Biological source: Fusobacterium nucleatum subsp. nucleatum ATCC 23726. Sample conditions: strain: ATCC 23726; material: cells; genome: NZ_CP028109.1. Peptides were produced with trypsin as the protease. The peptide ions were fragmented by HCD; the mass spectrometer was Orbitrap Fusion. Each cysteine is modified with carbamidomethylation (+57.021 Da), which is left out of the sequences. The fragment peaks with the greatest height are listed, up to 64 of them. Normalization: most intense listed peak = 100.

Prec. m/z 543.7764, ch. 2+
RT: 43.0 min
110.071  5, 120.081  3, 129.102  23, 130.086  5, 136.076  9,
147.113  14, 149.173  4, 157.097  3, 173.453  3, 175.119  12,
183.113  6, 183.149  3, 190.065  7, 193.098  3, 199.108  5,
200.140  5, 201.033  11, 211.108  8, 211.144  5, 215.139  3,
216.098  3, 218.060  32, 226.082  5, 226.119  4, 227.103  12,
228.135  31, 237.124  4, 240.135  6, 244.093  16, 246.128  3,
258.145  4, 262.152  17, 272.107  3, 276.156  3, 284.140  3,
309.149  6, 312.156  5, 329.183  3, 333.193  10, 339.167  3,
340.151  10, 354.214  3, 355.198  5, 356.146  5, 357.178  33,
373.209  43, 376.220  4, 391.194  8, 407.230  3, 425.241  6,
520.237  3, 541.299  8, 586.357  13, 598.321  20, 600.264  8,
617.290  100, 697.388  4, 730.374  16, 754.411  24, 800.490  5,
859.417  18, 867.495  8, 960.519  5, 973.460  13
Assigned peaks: 175.119 [y1], 262.152 [y2], 391.194 [y3], 520.237 [y4], 617.290 [y5], 309.149 [y5++], 730.374 [y6], 859.417 [y7], 973.460 [y8], 228.135 [b2], 357.178 [b3], 600.264 [y5-NH3], 211.108 [b2-NH3], 339.167 [b3-H2O], 340.151 [b3-NH3], 200.140 [a2], 329.183 [a3], 183.149 [int. IP-CO], 199.108 [int. PE-CO], 211.144 [int. IP], 216.098 [int. NE-CO], 226.082 [int. NE-H2O], 227.103 [int. PE], 244.093 [int. NE], 356.146 [int. PEE]
Hits:
  INEIPEESR	99%
PTMs: none
Molecular formula: C45H75N13O18
Calculated monoisotopic mass: 1085.5353 Da
Explained intensity: 51%
Protein match: ABC transporter, substrate-binding protein (troA, D5RAS6)